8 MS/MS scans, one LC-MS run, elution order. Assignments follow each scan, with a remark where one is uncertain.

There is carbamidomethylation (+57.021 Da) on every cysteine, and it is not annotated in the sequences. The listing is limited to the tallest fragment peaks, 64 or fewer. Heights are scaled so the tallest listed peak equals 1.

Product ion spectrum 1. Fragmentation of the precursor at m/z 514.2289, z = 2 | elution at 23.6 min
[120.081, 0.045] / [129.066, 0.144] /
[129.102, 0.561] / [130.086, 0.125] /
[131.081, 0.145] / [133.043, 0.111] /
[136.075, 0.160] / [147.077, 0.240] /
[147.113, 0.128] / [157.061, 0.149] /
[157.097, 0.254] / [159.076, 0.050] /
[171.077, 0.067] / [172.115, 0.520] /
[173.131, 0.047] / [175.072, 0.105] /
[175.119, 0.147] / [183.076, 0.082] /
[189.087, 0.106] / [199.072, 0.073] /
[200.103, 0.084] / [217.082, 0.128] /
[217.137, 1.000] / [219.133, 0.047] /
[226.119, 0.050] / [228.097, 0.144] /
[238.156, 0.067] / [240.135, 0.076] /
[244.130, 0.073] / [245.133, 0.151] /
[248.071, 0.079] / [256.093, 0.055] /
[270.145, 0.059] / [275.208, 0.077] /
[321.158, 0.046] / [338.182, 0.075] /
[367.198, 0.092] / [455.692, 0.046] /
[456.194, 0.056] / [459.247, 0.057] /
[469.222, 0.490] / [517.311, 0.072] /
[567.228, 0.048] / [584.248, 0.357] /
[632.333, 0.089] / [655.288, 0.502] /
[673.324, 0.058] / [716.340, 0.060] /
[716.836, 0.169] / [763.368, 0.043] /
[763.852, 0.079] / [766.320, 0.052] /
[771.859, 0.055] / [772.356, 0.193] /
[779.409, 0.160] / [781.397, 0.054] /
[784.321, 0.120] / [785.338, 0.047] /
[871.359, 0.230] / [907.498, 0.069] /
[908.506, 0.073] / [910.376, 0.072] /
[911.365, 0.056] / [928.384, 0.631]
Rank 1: VGSEADMYR
How sure: 99%
Order not fixed by the main ion series: none
Peak assignments: 129.102 [a2], 136.075 [Y immonium], 157.097 [b2], 175.119 [y1], 189.087 [int. SE-CO], 199.072 [int. SE-H2O], 217.082 [int. SE], 226.119 [b3-H2O], 244.130 [b3], 321.158 [y2-NH3], 338.182 [y2], 455.692 [y8-H2O²⁺], 469.222 [y3], 567.228 [y4-NH3], 584.248 [y4], 655.288 [y5], 766.320 [y6-H2O], 784.321 [y6], 871.359 [y7], 910.376 [y8-H2O], 911.365 [y8-NH3], 928.384 [y8]

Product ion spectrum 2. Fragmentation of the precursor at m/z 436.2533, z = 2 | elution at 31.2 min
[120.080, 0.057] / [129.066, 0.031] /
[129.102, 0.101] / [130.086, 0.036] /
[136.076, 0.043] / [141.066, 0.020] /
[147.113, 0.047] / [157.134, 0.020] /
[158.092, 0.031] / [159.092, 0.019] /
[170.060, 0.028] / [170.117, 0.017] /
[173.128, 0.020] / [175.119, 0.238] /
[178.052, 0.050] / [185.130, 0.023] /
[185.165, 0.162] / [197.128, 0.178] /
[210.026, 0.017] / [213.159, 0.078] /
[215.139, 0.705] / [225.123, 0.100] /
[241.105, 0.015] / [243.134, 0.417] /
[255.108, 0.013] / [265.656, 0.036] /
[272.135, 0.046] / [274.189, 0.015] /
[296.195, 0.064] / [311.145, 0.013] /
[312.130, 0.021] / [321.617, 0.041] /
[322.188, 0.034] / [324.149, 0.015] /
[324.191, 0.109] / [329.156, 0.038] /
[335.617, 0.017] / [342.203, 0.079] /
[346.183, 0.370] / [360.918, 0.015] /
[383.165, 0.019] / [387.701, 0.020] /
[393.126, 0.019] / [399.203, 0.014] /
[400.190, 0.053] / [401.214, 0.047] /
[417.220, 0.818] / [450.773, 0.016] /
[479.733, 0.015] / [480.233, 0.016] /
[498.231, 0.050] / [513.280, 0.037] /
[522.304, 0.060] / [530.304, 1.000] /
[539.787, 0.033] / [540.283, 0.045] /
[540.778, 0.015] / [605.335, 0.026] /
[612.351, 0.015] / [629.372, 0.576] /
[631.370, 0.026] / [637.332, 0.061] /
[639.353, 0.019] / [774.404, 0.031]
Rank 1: ELVLAGNR
How sure: 90%
Taxon: Dicentrarchus labrax; Order not fixed by the main ion series: E1-L2, G6-N7
Peak assignments: 129.066 [int. AG], 157.134 [int. LA-CO], 158.092 [y1-NH3], 175.119 [y1], 185.130 [int. LA], 185.165 [int. LV-CO], 213.159 [int. LV], 215.139 [a2], 225.123 [b2-H2O], 243.134 [b2], 265.656 [y5²⁺], 272.135 [y2-NH3], 324.191 [b3-H2O], 329.156 [y3-NH3], 342.203 [b3], 346.183 [y3], 400.190 [y4-NH3], 417.220 [y4], 513.280 [y5-NH3], 530.304 [y5], 612.351 [y6-NH3], 629.372 [y6]

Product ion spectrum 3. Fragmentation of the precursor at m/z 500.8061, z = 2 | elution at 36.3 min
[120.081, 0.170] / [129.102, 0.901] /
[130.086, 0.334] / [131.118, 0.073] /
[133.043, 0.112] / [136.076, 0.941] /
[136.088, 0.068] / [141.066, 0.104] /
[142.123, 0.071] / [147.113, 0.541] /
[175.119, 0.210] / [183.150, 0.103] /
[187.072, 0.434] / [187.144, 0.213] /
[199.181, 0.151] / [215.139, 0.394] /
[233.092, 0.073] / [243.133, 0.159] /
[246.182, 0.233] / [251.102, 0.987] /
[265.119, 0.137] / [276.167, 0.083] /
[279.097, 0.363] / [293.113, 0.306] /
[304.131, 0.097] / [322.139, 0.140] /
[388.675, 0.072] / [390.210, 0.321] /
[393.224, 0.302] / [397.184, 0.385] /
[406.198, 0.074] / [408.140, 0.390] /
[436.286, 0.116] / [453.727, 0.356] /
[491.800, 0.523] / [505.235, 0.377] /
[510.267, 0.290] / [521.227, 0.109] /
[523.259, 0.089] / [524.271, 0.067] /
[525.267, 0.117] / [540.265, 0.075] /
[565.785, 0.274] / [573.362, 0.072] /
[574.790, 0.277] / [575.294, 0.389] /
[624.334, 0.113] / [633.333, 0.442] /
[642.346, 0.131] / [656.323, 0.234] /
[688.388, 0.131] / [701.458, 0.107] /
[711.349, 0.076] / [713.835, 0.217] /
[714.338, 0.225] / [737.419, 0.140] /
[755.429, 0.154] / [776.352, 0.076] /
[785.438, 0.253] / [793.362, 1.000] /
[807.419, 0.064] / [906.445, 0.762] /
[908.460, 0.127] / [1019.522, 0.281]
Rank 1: EGLKDVLVK
How sure: 98%
Order not fixed by the main ion series: D5-V6
Peak assignments: 129.102 [y1-H2O], 130.086 [y1-NH3], 147.113 [y1], 187.072 [b2], 246.182 [y2], 436.286 [y8²⁺], 491.800 [p-H2O²⁺], 525.267 [b5-H2O], 573.362 [y5], 624.334 [b6-H2O], 642.346 [b6], 701.458 [y6], 737.419 [b7-H2O], 755.429 [b7]
Probable second peptide in the scan: ANYELLCKDNTR [z=3] - 175.119 [y1], 276.167 [y2], 390.210 [y3], 505.235 [y4], 633.333 [y5], 793.362 [y6], 906.445 [y7]

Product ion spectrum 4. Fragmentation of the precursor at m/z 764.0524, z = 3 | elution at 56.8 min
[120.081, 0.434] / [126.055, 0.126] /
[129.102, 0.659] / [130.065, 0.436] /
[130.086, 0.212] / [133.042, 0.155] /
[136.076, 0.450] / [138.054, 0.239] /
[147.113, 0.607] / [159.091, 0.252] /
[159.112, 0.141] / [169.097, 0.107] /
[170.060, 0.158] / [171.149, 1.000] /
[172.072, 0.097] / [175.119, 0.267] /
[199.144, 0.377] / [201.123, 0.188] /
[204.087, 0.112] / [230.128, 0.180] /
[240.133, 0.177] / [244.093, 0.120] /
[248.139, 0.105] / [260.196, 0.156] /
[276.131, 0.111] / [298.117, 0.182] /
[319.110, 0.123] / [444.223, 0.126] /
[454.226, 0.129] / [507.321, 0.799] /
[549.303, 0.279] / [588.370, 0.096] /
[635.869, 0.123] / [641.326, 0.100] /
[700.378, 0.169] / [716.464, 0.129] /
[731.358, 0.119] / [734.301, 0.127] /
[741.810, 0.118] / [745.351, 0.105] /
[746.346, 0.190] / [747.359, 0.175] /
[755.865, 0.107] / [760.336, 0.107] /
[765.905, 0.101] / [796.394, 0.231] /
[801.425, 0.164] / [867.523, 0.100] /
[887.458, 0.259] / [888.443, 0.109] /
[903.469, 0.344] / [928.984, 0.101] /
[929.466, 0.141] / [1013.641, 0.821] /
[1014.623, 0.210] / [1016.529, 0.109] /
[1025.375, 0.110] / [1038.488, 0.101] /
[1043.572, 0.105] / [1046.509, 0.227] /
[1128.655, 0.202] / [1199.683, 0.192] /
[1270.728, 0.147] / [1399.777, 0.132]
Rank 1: VVGNM[Oxidation]GDAMEAADP[Oxidation]AIKNTLLK
How sure: 99%
Taxon: Dicentrarchus labrax; Order not fixed by the main ion series: G3-M5, G6-D7, P14-I16, N18-L20
Peak assignments: 129.102 [y1-H2O], 130.086 [y1-NH3], 147.113 [y1], 171.149 [a2], 172.072 [int. GN], 199.144 [b2], 244.093 [int. GDA], 260.196 [y2], 507.321 [y9²⁺], 588.370 [y5], 635.869 [y12²⁺], 716.464 [y6], 760.336 [b8], 765.905 [y14²⁺], 801.425 [y15²⁺], 887.458 [y17²⁺], 1013.641 [y9], 1046.509 [y20²⁺], 1128.655 [y10], 1199.683 [y11], 1270.728 [y12], 1399.777 [y13]

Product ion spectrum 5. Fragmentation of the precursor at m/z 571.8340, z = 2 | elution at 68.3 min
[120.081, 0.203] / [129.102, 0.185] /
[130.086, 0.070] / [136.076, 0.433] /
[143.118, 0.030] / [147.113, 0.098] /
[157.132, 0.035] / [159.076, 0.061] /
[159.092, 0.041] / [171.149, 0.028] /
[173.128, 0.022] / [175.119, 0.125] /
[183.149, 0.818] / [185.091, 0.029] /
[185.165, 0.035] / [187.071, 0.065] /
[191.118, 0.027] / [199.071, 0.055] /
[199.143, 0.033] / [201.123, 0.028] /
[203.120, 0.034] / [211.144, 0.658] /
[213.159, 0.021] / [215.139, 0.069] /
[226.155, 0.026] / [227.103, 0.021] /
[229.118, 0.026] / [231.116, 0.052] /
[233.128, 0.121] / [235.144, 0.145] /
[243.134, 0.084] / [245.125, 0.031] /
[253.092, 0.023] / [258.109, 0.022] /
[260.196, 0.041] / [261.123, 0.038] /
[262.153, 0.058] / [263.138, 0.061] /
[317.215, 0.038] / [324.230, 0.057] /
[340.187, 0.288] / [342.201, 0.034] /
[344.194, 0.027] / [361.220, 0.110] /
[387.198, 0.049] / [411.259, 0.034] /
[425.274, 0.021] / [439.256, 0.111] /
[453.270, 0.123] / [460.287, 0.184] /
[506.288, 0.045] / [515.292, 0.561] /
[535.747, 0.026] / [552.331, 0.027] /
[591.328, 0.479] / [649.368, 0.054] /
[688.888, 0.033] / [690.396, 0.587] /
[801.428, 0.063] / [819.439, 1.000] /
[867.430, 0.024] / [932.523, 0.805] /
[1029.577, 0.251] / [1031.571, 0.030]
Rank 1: LPLEVMVVSR
How sure: 99%
Taxon: Dicentrarchus labrax; Order not fixed by the main ion series: none
Peak assignments: 171.149 [int. VV-CO], 175.119 [y1], 183.149 [a2], 199.143 [int. VV], 201.123 [int. EV-CO], 203.120 [int. VM-CO], 211.144 [b2], 215.139 [int. LE-CO], 229.118 [int. EV], 231.116 [int. VM], 243.134 [int. LE], 245.125 [y2-NH3], 262.153 [y2], 324.230 [b3], 340.187 [int. PLE], 342.201 [int. LEV], 344.194 [y3-NH3], 361.220 [y3], 425.274 [a4], 439.256 [int. PLEV], 453.270 [b4], 460.287 [y4], 506.288 [y9-H2O²⁺], 515.292 [y9²⁺], 591.328 [y5], 690.396 [y6], 801.428 [y7-H2O], 819.439 [y7], 932.523 [y8], 1029.577 [y9]

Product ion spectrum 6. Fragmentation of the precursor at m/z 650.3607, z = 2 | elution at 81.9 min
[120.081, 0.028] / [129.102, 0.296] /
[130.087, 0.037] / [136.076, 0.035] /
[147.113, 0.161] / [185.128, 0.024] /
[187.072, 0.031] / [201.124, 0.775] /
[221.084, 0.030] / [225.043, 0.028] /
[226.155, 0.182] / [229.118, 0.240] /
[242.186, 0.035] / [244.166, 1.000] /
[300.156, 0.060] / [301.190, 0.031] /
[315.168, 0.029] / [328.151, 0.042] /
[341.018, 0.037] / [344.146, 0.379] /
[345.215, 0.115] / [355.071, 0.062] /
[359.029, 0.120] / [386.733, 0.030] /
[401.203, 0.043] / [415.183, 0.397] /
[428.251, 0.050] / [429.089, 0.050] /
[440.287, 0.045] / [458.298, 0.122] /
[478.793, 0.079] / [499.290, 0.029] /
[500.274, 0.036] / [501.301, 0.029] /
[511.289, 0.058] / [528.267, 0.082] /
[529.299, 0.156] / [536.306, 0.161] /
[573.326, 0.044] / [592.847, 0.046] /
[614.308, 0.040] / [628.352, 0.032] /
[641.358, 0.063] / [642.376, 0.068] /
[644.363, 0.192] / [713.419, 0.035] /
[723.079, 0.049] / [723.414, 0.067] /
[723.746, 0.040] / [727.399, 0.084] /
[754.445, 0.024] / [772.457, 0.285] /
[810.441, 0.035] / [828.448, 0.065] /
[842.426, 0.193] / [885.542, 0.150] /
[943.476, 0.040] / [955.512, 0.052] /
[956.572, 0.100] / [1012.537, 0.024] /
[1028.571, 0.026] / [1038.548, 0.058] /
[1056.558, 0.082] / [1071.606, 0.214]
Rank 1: not identified

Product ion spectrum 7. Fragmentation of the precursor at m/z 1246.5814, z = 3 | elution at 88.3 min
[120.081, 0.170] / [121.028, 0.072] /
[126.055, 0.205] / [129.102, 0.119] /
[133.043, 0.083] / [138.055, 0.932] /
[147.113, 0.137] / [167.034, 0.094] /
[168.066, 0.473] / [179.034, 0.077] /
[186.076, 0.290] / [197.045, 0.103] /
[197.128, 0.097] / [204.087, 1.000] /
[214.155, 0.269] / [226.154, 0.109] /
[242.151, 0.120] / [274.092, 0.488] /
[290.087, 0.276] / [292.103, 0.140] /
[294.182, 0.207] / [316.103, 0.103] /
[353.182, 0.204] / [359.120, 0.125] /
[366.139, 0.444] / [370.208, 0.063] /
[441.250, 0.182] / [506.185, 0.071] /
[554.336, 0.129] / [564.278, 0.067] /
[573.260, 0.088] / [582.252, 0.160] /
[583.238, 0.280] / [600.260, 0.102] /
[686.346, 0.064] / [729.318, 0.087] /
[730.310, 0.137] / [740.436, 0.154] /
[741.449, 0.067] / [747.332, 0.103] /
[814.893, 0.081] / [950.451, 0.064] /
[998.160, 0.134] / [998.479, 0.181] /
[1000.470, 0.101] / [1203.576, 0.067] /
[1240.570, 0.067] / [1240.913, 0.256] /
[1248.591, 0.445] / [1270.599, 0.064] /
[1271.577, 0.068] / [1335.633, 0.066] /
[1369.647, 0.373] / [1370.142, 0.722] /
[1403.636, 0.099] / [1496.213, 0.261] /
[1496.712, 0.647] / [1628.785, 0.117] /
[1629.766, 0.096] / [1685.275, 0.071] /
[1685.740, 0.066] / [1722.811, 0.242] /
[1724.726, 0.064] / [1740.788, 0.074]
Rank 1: QIQDDFPGVPTHLDSAVECPKGECMADSVLFFK
How sure: 90%
Order not fixed by the main ion series: Q1-I2, P7-V9, P10-T11, L13-C19, P20-K21, G22-D27, S28-V29
Peak assignments: 120.081 [F immonium], 129.102 [y1-H2O], 133.043 [C(cam) immonium], 147.113 [y1], 214.155 [a2], 242.151 [b2], 294.182 [y2], 353.182 [b3-NH3], 359.120 [int. QDD], 370.208 [b3], 441.250 [y3], 554.336 [y4], 564.278 [int. PTHLD], 582.252 [b5-H2O], 583.238 [b5-NH3], 600.260 [b5], 729.318 [b6-H2O], 730.310 [b6-NH3], 740.436 [y6], 747.332 [b6], 814.893 [y14²⁺], 1000.470 [b9], 1240.570 [p-H2O³⁺], 1240.913 [p-NH3³⁺], 1270.599 [y22²⁺], 1335.633 [b12], 1369.647 [y24²⁺], 1370.142 [y24²⁺ iso1], 1403.636 [y12], 1496.213 [y27²⁺], 1496.712 [y27²⁺ iso1], 1628.785 [y14]

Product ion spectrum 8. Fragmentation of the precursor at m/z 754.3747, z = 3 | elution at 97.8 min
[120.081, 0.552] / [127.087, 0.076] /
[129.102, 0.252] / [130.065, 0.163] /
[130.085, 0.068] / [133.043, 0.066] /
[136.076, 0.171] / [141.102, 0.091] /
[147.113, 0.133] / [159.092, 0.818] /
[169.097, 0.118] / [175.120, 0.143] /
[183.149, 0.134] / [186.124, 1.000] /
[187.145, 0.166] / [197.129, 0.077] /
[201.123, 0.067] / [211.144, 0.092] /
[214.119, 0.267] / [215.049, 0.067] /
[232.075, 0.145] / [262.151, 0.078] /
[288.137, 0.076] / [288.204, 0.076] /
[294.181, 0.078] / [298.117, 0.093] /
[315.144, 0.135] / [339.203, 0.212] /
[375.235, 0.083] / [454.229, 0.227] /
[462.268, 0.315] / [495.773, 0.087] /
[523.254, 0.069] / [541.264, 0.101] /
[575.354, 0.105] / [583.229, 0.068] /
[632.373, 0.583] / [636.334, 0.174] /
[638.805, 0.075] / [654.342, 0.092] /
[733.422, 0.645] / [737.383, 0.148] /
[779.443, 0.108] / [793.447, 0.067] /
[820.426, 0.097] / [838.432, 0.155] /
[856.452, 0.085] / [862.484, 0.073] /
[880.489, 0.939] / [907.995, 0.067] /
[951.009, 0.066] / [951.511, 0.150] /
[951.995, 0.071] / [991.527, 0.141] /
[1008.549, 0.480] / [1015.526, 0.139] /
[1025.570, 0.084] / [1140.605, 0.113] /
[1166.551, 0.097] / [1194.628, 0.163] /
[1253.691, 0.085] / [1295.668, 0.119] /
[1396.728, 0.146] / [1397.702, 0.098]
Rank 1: no confident match

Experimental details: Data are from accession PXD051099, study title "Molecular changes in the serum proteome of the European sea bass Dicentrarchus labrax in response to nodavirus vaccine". Organism(s): Dicentrarchus labrax. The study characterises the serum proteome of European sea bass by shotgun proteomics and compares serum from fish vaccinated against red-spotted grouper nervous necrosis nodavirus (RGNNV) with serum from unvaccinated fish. Recorded for this sample: material: blood serum. Cleaved with trypsin. The instrument used was Orbitrap Exploris 480.